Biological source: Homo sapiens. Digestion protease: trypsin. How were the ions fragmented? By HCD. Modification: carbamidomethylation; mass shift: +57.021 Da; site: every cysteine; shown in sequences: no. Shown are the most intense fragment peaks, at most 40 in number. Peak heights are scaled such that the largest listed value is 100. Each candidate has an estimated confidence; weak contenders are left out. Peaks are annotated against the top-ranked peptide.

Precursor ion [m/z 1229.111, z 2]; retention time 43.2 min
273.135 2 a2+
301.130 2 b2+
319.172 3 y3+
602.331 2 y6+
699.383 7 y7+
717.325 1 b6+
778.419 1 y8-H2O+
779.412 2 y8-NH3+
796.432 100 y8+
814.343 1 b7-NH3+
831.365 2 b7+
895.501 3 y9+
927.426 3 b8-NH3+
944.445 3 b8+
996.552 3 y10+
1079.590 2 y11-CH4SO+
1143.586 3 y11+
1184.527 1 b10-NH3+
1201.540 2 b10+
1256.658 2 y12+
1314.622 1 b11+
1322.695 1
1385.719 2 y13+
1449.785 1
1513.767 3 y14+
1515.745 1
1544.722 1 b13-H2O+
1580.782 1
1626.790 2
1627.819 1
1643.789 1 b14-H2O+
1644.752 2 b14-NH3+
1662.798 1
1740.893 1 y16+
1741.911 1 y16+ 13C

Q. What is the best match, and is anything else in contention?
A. NWSTDLNIQEIM(ox)TVPPPSVSGR - 99%

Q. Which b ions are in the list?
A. b2, b6, b7, b8, b10 and b11.

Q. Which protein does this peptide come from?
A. TraB domain-containing protein (TRABD, Q9H4I3), residues 307 to 328.

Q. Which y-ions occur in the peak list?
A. y3, y6, y7, y8, y9, y10, y11, y12, y13, y14 and y16.